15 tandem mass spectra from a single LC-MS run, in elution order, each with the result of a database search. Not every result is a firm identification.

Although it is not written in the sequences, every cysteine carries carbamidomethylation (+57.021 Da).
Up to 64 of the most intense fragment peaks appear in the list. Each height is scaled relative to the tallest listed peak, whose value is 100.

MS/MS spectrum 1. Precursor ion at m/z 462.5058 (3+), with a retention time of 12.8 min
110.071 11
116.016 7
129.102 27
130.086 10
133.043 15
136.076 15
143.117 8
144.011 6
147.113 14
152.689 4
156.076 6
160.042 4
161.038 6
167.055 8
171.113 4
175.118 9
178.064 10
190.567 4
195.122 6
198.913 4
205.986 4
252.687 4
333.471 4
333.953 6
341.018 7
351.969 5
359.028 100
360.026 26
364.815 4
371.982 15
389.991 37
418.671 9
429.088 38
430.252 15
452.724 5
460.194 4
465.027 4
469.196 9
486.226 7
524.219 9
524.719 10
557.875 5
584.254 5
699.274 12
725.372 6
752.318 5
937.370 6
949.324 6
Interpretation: CCQTHDNCYK
Probability: 95%
Next best: none
Mods: only the fixed ones | Theoretical neutral mass: 1384.4958 Da | Share of listed intensity explained: 29% | Backbone bonds with an ion: 5 of 9 | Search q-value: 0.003 | Measured neutral mass: 1384.496 Da
Peak assignments: 129.102 -> y1-H2O, 133.043 -> a1, 136.076 -> imm. Y, 147.113 -> y1, 699.274 -> y5, 110.071 -> imm. H, 524.719 -> y8-NH3++, 130.086 -> y1-NH3, 524.219 -> y8-H2O++, 418.671 -> y6++, 469.196 -> y7++, 937.370 -> y7, 584.254 -> y4, 460.194 -> y7-H2O++

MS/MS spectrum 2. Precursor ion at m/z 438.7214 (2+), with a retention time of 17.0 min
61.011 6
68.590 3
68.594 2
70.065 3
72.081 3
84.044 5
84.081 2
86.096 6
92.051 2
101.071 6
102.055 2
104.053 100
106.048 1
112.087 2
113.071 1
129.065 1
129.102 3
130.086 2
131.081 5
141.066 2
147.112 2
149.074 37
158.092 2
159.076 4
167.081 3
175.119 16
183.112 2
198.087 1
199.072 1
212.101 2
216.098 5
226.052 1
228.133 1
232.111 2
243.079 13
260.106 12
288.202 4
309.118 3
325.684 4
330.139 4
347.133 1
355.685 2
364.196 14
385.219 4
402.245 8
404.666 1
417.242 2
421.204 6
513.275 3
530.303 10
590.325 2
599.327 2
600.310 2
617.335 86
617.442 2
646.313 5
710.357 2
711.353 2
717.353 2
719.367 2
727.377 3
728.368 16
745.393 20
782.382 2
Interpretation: MQSQNIR
Probability: 99%
Next best: none
Mods: none | Theoretical neutral mass: 875.4283 Da | Share of listed intensity explained: 73% | Backbone bonds with an ion: 6 of 6 | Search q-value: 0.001 | Measured neutral mass: 875.428 Da
Peak assignments: 104.053 -> imm. M, 617.335 -> y5, 745.393 -> y6, 728.368 -> y6-NH3, 175.119 -> y1, 364.196 -> y6-H2O++, 243.079 -> b2-NH3, 260.106 -> b2, 530.303 -> y4, 402.245 -> y3, 86.096 -> imm. L/I, 101.071 -> imm. Q, 216.098 -> int. QS, 84.044 -> imm. Q-NH3, 288.202 -> y2, 385.219 -> y3-NH3, 330.139 -> int. SQN, 727.377 -> y6-H2O, 513.275 -> y4-NH3, 158.092 -> y1-NH3, 599.327 -> y5-H2O, 600.310 -> y5-NH3, 232.111 -> a2, 112.087 -> imm. R-NH3, 228.133 -> int. NI, 198.087 -> int. QS-H2O

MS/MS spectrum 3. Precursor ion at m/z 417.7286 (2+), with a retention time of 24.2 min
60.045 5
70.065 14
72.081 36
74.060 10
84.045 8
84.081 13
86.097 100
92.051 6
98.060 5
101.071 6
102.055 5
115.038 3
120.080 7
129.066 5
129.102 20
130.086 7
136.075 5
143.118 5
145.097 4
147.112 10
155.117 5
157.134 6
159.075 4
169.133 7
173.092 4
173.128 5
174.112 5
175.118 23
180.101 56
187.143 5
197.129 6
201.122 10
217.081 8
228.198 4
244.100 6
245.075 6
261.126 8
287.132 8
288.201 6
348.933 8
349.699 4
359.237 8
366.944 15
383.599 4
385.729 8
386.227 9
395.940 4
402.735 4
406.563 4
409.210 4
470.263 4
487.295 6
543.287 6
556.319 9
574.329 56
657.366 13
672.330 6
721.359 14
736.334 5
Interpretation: LM[Oxidation]SQALR
Probability: 95%
Next best: none
Mods: oxidation on M2 | Theoretical neutral mass: 833.4429 Da | Share of listed intensity explained: 45% | Backbone bonds with an ion: 6 of 6 | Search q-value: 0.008 | Measured neutral mass: 833.443 Da
Peak assignments: 86.097 -> imm. L/I, 574.329 -> y5, 175.118 -> y1, 721.359 -> y6, 657.366 -> y6-CH4SO, 556.319 -> y5-H2O, 359.237 -> y3, 385.729 -> prec-CH4SO++, 84.045 -> imm. Q-NH3, 287.132 -> int. SQA, 261.126 -> b2, 487.295 -> y4, 101.071 -> imm. Q, 197.129 -> b2-CH4SO, 288.201 -> y2, 60.045 -> imm. S, 470.263 -> y4-NH3, 409.210 -> prec-NH3++

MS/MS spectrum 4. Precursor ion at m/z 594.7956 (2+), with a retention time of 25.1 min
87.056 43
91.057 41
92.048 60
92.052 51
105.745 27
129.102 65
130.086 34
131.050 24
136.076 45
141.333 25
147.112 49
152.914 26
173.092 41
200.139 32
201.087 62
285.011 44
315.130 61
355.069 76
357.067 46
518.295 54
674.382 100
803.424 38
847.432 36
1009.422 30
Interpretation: no confident match
Measured neutral mass: 1187.577 Da

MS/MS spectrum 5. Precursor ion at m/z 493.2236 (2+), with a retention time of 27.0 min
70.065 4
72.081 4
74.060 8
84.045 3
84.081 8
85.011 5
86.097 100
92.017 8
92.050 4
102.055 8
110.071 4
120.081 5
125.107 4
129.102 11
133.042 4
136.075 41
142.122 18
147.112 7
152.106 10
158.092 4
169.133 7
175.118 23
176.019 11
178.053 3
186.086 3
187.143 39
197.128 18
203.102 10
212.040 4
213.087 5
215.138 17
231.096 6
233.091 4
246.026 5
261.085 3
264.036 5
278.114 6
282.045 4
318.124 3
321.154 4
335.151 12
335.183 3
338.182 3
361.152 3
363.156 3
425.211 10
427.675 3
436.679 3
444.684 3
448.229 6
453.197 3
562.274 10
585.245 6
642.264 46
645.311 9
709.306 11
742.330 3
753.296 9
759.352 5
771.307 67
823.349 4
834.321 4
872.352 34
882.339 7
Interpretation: LTEGCSYR
Probability: 99%
Next best: none
Mods: only the fixed ones | Theoretical neutral mass: 984.4335 Da | Share of listed intensity explained: 67% | Backbone bonds with an ion: 7 of 7 | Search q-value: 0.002 | Measured neutral mass: 984.433 Da
Peak assignments: 86.097 -> imm. L/I, 771.307 -> y6, 642.264 -> y5, 136.075 -> imm. Y, 187.143 -> a2, 872.352 -> y7, 175.118 -> y1, 197.128 -> b2-H2O, 215.138 -> b2, 425.211 -> y3, 203.102 -> int. TE-CO, 753.296 -> y6-H2O, 102.055 -> imm. E, 74.060 -> imm. T, 585.245 -> y4, 231.096 -> int. TE, 213.087 -> int. TE-H2O, 158.092 -> y1-NH3, 321.154 -> y2-NH3, 133.042 -> imm. C(cam), 84.045 -> imm. E-H2O, 338.182 -> y2, 427.675 -> y7-H2O++, 436.679 -> y7++

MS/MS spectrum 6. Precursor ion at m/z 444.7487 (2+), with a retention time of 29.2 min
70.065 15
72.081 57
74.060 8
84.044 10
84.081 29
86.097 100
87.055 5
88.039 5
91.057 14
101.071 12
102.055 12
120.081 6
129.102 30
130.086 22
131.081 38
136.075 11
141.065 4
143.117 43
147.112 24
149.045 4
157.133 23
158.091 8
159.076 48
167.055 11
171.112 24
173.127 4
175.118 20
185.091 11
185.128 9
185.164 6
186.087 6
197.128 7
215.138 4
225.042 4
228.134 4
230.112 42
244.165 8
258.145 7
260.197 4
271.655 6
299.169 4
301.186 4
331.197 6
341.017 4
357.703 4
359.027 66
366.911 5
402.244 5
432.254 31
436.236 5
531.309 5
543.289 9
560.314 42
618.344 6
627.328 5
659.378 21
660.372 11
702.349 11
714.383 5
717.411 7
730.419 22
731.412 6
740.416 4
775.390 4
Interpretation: SAAVQGLSR
Probability: 85%
Next best: none
Mods: none | Theoretical neutral mass: 887.4825 Da | Share of listed intensity explained: 56% | Backbone bonds with an ion: 5 of 8 | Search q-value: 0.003 | Measured neutral mass: 887.483 Da
Peak assignments: 86.097 -> imm. L/I, 72.081 -> imm. V, 159.076 -> b2, 143.117 -> int. AV-CO, 560.314 -> y5, 230.112 -> b3, 131.081 -> a2, 432.254 -> y4, 171.112 -> int. AV, 730.419 -> y7, 659.378 -> y6, 175.118 -> y1, 101.071 -> imm. Q, 84.044 -> imm. Q-NH3, 543.289 -> y5-NH3, 158.091 -> y1-NH3, 258.145 -> int. GLS, 186.087 -> int. QG, 271.655 -> y5-H2O++, 436.236 -> prec-NH3++, 228.134 -> int. VQ, 141.065 -> b2-H2O, 299.169 -> int. AVQ

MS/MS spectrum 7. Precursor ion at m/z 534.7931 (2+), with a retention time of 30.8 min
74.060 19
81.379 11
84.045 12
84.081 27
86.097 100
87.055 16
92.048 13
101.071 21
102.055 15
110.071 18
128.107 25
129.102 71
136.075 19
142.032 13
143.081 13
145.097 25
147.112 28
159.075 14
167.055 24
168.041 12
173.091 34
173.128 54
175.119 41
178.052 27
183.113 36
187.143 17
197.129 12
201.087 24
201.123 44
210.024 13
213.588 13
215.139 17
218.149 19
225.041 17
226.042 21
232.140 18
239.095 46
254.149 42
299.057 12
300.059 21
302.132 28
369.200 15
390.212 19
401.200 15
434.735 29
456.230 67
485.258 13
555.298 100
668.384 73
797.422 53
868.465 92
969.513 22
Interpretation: VTAEVVTHGR
Probability: 99%
Next best: none
Mods: none | Theoretical neutral mass: 1067.5724 Da | Share of listed intensity explained: 43% | Backbone bonds with an ion: 7 of 9 | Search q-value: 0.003 | Measured neutral mass: 1067.572 Da
Peak assignments: 868.465 -> y8, 668.384 -> y6, 173.128 -> a2, 797.422 -> y7, 201.123 -> b2, 254.149 -> b3-H2O, 175.119 -> y1, 183.113 -> b2-H2O, 434.735 -> y8++, 302.132 -> int. TAE, 969.513 -> y9, 390.212 -> y7-H2O++, 74.060 -> imm. T, 232.140 -> y2, 110.071 -> imm. H, 369.200 -> y3, 102.055 -> imm. E, 401.200 -> b4, 485.258 -> y9++, 84.045 -> imm. E-H2O

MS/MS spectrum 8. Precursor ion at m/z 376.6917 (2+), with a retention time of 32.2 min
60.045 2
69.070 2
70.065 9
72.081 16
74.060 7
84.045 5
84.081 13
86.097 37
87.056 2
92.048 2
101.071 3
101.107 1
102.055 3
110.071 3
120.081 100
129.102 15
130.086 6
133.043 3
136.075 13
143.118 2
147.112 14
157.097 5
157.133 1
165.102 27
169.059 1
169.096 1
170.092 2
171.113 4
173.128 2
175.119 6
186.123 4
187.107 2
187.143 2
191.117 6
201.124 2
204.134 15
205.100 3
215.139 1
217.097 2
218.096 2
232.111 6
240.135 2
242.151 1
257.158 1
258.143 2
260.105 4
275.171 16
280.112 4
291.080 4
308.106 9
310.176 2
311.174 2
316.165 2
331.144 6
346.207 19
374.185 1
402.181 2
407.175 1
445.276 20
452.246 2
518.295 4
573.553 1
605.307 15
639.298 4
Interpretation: not identified
Measured neutral mass: 751.369 Da

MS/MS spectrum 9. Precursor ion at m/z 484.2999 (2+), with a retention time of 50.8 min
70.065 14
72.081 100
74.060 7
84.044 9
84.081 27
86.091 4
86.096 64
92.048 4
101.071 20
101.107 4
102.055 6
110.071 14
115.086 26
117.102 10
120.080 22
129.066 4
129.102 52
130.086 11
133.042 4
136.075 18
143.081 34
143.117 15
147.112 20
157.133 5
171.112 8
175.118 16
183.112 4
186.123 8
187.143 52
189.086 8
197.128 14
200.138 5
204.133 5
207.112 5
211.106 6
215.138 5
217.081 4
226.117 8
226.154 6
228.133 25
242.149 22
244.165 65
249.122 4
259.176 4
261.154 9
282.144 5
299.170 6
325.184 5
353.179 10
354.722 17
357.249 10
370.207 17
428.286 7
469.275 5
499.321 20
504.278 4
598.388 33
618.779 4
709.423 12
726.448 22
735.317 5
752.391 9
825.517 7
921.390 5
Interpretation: AAVQVAALPK
Probability: 99%
Next best: none
Mods: none | Theoretical neutral mass: 966.5862 Da | Share of listed intensity explained: 69% | Backbone bonds with an ion: 8 of 9 | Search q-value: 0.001 | Measured neutral mass: 966.585 Da
Peak assignments: 72.081 -> imm. V, 244.165 -> y2, 86.096 -> imm. L/I, 129.102 -> y1-H2O, 143.081 -> b2, 598.388 -> y6, 84.081 -> imm. K-NH3, 115.086 -> a2, 228.133 -> int. VQ, 242.149 -> b3, 726.448 -> y7, 499.321 -> y5, 101.071 -> imm. Q, 147.112 -> y1, 370.207 -> b4, 143.117 -> int. AV-CO, 70.065 -> imm. P, 709.423 -> y7-NH3, 130.086 -> y1-NH3, 357.249 -> y3, 353.179 -> b4-NH3, 84.044 -> imm. Q-NH3, 171.112 -> int. AV, 428.286 -> y4, 825.517 -> y8, 226.154 -> y2-H2O, 299.170 -> int. AVQ, 469.275 -> b5, 200.138 -> int. VQ-CO, 101.107 -> imm. K

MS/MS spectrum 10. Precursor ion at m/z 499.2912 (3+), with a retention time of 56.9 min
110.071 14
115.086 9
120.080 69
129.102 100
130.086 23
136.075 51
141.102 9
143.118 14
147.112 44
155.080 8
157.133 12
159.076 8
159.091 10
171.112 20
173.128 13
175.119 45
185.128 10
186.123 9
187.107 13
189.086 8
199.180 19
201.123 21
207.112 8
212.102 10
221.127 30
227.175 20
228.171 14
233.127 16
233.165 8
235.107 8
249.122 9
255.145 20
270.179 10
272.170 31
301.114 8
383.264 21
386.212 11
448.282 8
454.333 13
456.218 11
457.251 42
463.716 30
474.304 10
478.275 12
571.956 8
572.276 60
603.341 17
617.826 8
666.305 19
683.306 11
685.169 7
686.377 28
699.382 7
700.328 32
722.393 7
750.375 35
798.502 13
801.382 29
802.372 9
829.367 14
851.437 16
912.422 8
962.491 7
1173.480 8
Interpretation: VKLLIQTQDANPR
Probability: 99%
Next best: none
Mods: none | Theoretical neutral mass: 1494.8518 Da | Share of listed intensity explained: 27% | Backbone bonds with an ion: 9 of 12 | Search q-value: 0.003 | Measured neutral mass: 1494.852 Da
Peak assignments: 572.276 -> y5, 175.119 -> y1, 457.251 -> y4, 700.328 -> y6, 272.170 -> y2, 801.382 -> y7, 255.145 -> y2-NH3, 228.171 -> b2, 454.333 -> b4, 683.306 -> y6-NH3, 456.218 -> y8-H2O++, 386.212 -> y3, 301.114 -> int. DAN, 912.422 -> y8-NH3

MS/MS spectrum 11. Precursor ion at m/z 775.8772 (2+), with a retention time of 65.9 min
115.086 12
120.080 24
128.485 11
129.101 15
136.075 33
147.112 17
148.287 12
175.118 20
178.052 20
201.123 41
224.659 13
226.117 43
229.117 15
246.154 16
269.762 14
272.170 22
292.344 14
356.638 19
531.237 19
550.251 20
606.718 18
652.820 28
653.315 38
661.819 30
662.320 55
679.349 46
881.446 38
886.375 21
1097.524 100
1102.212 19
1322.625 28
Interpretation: EVPQSETTPFYPR
Probability: 90%
Next best: none
Mods: none | Theoretical neutral mass: 1549.7413 Da | Share of listed intensity explained: 64% | Backbone bonds with an ion: 6 of 12 | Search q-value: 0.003 | Measured neutral mass: 1549.740 Da
Peak assignments: 1097.524 -> y9, 662.320 -> y5-NH3, 679.349 -> y5, 226.117 -> int. PQ, 201.123 -> a2, 881.446 -> y7, 136.075 -> imm. Y, 661.819 -> y11++, 652.820 -> y11-H2O++, 1322.625 -> y11, 120.080 -> imm. F, 272.170 -> y2, 175.118 -> y1, 229.117 -> b2

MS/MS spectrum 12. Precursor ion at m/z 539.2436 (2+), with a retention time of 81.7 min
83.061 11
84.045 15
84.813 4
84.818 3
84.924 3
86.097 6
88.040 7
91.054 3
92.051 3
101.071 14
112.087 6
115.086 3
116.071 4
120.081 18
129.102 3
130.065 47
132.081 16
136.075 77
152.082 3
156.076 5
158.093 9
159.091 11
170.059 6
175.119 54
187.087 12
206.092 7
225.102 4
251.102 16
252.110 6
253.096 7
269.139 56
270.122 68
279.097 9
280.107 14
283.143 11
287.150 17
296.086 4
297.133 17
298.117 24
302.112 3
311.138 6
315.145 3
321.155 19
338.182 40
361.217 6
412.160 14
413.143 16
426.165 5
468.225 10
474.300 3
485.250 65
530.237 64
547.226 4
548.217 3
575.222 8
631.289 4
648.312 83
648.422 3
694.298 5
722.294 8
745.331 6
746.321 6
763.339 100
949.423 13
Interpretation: QWDYFYR
Probability: 99%
Next best: none
Mods: none | Theoretical neutral mass: 1076.4716 Da | Share of listed intensity explained: 70% | Backbone bonds with an ion: 6 of 6 | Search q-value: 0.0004 | Measured neutral mass: 1076.473 Da
Peak assignments: 763.339 -> y5, 648.312 -> y4, 136.075 -> imm. Y, 485.250 -> y3, 530.237 -> prec-H2O++, 175.119 -> y1, 338.182 -> y2, 298.117 -> b2-NH3, 321.155 -> y2-NH3, 120.081 -> imm. F, 297.133 -> b2-H2O, 287.150 -> a2, 251.102 -> int. DY-CO, 413.143 -> b3-NH3, 84.045 -> imm. Q-NH3, 412.160 -> b3-H2O, 101.071 -> a1, 949.423 -> y6, 283.143 -> int. YF-CO, 159.091 -> imm. W, 468.225 -> y3-NH3, 158.093 -> y1-NH3, 279.097 -> int. DY, 575.222 -> b4-H2O, 722.294 -> b5-H2O, 88.040 -> imm. D, 311.138 -> int. YF, 112.087 -> imm. R-NH3, 745.331 -> y5-H2O, 426.165 -> int. DYF, 631.289 -> y4-NH3, 302.112 -> int. WD, 315.145 -> b2

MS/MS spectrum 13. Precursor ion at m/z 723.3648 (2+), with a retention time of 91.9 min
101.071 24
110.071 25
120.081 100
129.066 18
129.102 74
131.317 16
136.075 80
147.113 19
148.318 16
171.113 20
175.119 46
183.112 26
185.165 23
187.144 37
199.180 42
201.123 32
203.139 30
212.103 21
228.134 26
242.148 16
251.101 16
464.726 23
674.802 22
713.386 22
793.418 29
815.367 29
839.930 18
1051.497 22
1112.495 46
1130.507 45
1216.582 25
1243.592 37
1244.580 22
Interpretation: unassigned
Measured neutral mass: 1444.715 Da

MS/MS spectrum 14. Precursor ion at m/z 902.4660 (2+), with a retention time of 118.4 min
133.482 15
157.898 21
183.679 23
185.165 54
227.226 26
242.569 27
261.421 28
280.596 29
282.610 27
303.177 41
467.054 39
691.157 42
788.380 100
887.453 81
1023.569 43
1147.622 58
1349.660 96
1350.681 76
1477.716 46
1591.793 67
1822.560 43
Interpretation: VINGASDFLVEALGDAGR
Probability: 90%
Next best: none
Mods: none | Theoretical neutral mass: 1802.9163 Da | Share of listed intensity explained: 48% | Backbone bonds with an ion: 6 of 17 | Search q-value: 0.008 | Measured neutral mass: 1802.917 Da
Peak assignments: 788.380 -> y8, 1349.660 -> y13, 887.453 -> y9, 1147.622 -> y11, 185.165 -> a2, 1477.716 -> y15, 303.177 -> y3

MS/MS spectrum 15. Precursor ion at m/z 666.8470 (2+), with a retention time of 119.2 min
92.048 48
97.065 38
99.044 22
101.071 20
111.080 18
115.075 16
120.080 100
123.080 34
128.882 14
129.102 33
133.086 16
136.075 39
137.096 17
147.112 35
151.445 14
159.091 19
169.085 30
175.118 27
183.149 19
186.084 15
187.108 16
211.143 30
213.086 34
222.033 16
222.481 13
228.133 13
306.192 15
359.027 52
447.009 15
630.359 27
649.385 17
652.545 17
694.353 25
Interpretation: no reliable match
Measured neutral mass: 1331.679 Da

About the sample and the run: Metaproteomics of free-living bacterioplankton (0.2–3 µm) during a North Sea spring phytoplankton bloom, sampled at 7 am and 9 pm on three consecutive days to resolve semi-diurnal changes, plus single morning samples six days before and four days after to capture longer-term changes. Each filter was analysed in replicate by gel fractionation LC-MS/MS. Seawater sequentially filtered (10, 3, 0.2 µm); 0.2 µm filter proteins extracted, TCA precipitated, SDS-PAGE separated into 20 gel slices, in-gel trypsin digestion; label-free LC-MS/MS on Q Exactive. Conditions of this sample: organism: bacterioplankton community (unclassified bacteria); material: seawater, 0.2-3 µm filter fraction (free-living bacteria); setting: coastal North Sea, 1 m depth, spring phytoplankton bloom; time: sampling day 7; time of day: 9 pm (late); fraction: gel slice 19. The enzyme used for digestion was trypsin. The peptide ions were fragmented by HCD; the mass spectrometer was Q Exactive.